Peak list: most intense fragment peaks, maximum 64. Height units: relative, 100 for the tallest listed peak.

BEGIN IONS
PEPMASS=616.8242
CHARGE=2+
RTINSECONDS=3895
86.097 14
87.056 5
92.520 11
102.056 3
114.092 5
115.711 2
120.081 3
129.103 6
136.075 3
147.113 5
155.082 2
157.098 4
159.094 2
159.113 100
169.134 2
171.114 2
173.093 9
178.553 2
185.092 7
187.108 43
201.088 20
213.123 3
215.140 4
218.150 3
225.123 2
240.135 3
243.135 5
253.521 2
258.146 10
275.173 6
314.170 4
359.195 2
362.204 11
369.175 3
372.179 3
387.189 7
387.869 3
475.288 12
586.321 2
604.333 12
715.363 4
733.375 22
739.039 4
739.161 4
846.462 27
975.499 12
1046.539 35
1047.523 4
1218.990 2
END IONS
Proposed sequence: SVAELEELSGAK
Posterior probability: 99%
Calculated monoisotopic mass: 1231.6296 Da | Precursor error: +3.4 ppm | Bonds covered: 10 of 11 | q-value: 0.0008 | Precursor neutral mass: 1231.634 Da | Residues whose order the peaks leave open: S1-V2
Peak identities: 159.11 is a2; 187.11 is b2; 1046.54 is y10; 846.46 is y8; 733.38 is y7; 201.09 is AE internal; 86.10 is L/I immonium; 475.29 is y5; 975.50 is y9; 604.33 is y6; 362.20 is y4; 258.15 is b3; 173.09 is AE-CO internal; 387.19 is b4; 129.10 is y1-H2O; 275.17 is y3; 147.11 is y1; 243.14 is EL internal; 715.36 is y7-H2O; 215.14 is EL-CO internal; 314.17 is AEL internal; 102.06 is E immonium; 218.15 is y2; 369.18 is b4-H2O; 372.18 is ELE internal; 240.14 is b3-H2O; 171.11 is VA internal; 359.20 is a4; 586.32 is y6-H2O; 225.12 is EL-H2O internal

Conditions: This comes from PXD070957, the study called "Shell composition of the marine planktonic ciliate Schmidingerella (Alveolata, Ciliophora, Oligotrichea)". Proteolytic enzyme: trypsin. Spectra from Q Exactive, fragmentation method HCD.